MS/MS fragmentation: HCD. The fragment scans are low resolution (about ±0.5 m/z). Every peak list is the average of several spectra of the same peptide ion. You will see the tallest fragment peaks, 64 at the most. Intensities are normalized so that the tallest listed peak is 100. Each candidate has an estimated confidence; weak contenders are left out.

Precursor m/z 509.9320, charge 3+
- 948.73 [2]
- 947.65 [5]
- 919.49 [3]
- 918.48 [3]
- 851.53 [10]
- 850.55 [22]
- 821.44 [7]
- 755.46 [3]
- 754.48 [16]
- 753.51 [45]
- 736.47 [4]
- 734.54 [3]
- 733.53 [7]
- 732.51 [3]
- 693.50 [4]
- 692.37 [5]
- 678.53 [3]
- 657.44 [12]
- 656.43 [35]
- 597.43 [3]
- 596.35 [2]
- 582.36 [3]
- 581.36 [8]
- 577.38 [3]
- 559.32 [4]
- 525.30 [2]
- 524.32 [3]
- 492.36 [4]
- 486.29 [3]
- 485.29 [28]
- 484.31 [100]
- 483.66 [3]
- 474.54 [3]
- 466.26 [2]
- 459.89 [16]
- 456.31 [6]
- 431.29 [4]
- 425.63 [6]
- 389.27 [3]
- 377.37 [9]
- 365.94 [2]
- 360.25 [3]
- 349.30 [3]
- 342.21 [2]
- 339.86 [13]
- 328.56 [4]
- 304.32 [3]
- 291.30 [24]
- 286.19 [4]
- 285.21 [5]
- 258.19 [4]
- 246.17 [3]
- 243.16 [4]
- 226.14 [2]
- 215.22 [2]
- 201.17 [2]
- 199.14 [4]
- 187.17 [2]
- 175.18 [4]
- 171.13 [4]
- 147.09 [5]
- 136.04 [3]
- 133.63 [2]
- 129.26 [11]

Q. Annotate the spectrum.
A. {"y1": 175.18, "y4": 360.25, "y5": 431.29, "y6": 559.32, "y7": 656.43, "y8": 753.51, "y8^2+": 377.37, "y9": 850.55, "y10": 947.65, "b5": 484.31, "b6": 581.36, "b6^2+": 291.30, "b7": 678.53, "b7^2+": 339.86, "y2-NH3": 215.22, "b5-H2O": 466.26, "b6 iso1": 582.36, "y7 iso1": 657.44, "y8 iso1": 754.48, "y9 iso1": 851.53, "y10 iso1": 948.73}

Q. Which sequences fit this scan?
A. {"HFAAGPPPPPQAGAGR": "99%"}

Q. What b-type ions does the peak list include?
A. b5, b6 and b7.

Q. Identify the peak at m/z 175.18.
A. That's y1 at m/z 175.18, in other words the last residue (R), charge 1+.